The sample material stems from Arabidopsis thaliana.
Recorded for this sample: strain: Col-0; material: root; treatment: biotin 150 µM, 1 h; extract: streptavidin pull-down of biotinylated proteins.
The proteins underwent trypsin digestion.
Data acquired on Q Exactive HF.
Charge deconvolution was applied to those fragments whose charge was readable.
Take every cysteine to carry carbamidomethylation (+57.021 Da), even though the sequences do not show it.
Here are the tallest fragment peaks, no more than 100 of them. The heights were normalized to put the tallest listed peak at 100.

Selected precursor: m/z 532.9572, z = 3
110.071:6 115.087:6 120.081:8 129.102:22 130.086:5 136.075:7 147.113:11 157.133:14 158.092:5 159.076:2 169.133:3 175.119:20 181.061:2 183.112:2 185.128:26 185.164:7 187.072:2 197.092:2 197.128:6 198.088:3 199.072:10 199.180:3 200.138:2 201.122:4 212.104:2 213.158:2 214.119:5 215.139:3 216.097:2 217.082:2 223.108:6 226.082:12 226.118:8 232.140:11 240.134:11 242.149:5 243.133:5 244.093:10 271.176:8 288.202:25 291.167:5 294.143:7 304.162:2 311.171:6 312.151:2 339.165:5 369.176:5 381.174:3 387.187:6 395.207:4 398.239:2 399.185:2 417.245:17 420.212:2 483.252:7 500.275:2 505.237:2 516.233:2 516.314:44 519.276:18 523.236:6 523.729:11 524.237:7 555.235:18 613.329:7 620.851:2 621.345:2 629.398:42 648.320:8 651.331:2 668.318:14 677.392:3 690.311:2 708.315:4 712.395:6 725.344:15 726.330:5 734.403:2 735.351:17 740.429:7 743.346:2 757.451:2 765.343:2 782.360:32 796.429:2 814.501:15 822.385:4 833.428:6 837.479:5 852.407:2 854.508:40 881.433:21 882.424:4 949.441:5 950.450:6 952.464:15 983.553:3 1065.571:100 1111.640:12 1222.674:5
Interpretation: ENLEKEPQIVELR
Confidence in the match: 99%
PTMs: none
Calculated monoisotopic mass: 1595.8519 Da
Intensity explained: 35%
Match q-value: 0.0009
Annotated peaks:
158.09 → y1-NH3
175.12 → y1
216.10 → a2
226.08 → b2-H2O
244.09 → b2
271.18 → y2-NH3
288.20 → y2
339.17 → b3-H2O
369.18 → EKE-H2O internal
387.19 → EKE internal
417.25 → y3
483.25 → KEPQ internal
500.28 → LEKE internal
516.31 → y4
620.85 → y10²⁺
629.40 → y5
677.39 → y11²⁺
725.34 → b6-H2O
726.33 → b6-NH3
734.40 → y12²⁺
740.43 → y6-NH3
757.45 → y6
837.48 → y7-NH3
854.51 → y7
950.45 → b8-H2O
983.55 → y8
1111.64 → y9
1222.67 → y10-H2O